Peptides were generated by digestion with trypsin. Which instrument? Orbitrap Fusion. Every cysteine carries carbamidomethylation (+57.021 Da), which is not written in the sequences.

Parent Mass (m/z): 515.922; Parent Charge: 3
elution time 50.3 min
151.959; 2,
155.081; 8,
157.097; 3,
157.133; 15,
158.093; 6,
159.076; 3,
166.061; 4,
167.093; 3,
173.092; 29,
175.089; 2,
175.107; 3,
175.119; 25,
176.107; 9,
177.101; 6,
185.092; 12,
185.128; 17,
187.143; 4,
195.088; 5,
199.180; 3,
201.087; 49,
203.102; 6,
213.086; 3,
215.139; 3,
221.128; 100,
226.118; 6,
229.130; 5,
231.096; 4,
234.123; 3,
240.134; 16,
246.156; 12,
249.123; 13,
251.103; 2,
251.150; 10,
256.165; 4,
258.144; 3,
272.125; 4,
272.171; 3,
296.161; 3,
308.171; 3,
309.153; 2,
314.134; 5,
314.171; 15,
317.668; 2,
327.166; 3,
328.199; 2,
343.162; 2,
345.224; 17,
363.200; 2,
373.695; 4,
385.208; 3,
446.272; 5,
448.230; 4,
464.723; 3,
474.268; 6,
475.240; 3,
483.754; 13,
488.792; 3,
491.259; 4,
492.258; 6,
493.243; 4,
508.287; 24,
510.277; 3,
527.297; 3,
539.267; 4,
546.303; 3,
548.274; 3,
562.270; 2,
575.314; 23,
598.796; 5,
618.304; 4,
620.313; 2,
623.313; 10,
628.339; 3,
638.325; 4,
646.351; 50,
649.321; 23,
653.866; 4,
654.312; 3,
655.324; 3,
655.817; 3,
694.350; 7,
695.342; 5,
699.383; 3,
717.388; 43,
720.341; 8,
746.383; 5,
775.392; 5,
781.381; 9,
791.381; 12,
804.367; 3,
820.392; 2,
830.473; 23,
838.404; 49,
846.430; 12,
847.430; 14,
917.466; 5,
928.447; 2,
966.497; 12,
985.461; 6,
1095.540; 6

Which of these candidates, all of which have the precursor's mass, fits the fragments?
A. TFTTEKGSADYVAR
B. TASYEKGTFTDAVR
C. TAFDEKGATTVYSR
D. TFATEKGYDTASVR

A fits best.

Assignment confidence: 0.99
Fragment ions: 158.093 [y1-NH3], 175.119 [y1], 221.128 [a2], 229.130 [y2-NH3], 246.156 [y2], 249.123 [b2], 328.199 [y3-NH3], 345.224 [y3], 475.240 [y9-NH3(2+)], 483.754 [y9(2+)], 491.259 [y4-NH3], 508.287 [y4], 539.267 [y10-H2O(2+)], 548.274 [y10(2+)], 598.796 [y11(2+)], 623.313 [y5], 649.321 [y12(2+)], 694.350 [y6], 781.381 [y7], 820.392 [y8-H2O], 838.404 [y8], 966.497 [y9], 1095.540 [y10]
Likely also present: LAAEAEGITR/2 at m/z 515.78, with 185.128 [b2], 256.165 [b3], 385.208 [b4], 446.272 [y4], 575.314 [y5], 646.351 [y6], 775.392 [y7], 846.430 [y8], 917.466 [y9]